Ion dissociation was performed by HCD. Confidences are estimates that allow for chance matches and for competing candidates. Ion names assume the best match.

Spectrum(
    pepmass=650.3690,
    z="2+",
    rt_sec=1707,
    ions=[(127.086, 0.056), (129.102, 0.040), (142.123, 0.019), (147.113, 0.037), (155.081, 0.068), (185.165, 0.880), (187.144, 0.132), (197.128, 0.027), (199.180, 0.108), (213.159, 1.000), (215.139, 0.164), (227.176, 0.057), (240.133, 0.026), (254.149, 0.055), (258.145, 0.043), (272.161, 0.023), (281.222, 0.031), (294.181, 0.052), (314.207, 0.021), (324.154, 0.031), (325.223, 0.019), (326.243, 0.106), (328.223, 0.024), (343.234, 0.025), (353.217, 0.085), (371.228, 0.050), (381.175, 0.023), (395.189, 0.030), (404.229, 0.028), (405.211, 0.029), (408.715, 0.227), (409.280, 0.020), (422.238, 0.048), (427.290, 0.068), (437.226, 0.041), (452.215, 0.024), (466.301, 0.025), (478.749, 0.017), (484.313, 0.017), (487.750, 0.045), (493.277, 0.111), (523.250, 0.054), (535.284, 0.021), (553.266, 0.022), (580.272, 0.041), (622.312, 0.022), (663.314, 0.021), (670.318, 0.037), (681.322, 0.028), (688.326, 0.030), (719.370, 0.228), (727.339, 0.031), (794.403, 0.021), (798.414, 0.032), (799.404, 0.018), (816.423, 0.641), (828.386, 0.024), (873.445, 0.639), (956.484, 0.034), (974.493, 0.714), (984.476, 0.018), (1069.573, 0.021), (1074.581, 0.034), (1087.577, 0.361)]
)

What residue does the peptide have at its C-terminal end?
Lysine, written K.

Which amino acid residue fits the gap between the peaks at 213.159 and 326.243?
Spacing 113.084 -> leucine or isoleucine (L/I), residue mass 113.084.

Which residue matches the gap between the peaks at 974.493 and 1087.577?
The residue matching the gap of 113.084 is leucine or isoleucine (L/I), residue mass 113.084.

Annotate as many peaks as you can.
* 147.113 = y1 +K
* 294.181 = y2 +F
* 422.238 = y3 +Q
* 493.277 = y4 +A
* 622.312 = y5 +E
* 719.370 = y6 +P
* 816.423 = y7 +P
* 408.715 = y7^2
* 873.445 = y8 +G
* 437.226 = y8^2
* 974.493 = y9 +T
* 487.750 = y9^2
* 1087.577 = y10 +I
* 213.159 = b2 +VI
* 326.243 = b3 +I
* 427.290 = b4 +T
* 484.313 = b5 +G
* 129.102 = y1-H2O
* 404.229 = y3-H2O
* 405.211 = y3-NH3
* 798.414 = y7-H2O
* 799.404 = y7-NH3
* 956.484 = y9-H2O
* 478.749 = y9-H2O^2
* 1069.573 = y10-H2O
* 535.284 = y10-H2O^2
* 409.280 = b4-H2O
* 466.301 = b5-H2O
* 185.165 = a2
* 127.086 = internal GP-CO
* 155.081 = internal GP
* 187.144 = internal IT-CO
* 197.128 = internal IT-H2O
* 199.180 = internal II-CO
* 215.139 = internal IT
* 227.176 = internal II
* 254.149 = internal ITG-H2O
* 272.161 = internal ITG
* 324.154 = internal PPE
* 328.223 = internal IIT
* 381.175 = internal GPPE
* 395.189 = internal PPEA
* 523.250 = internal PPEAQ
* 670.318 = internal PPEAQF

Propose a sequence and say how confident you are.
  VIITGPPEAQFK [secure]

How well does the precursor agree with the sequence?
The calculated m/z comes out at 650.3690, for an error of 0.0 ppm.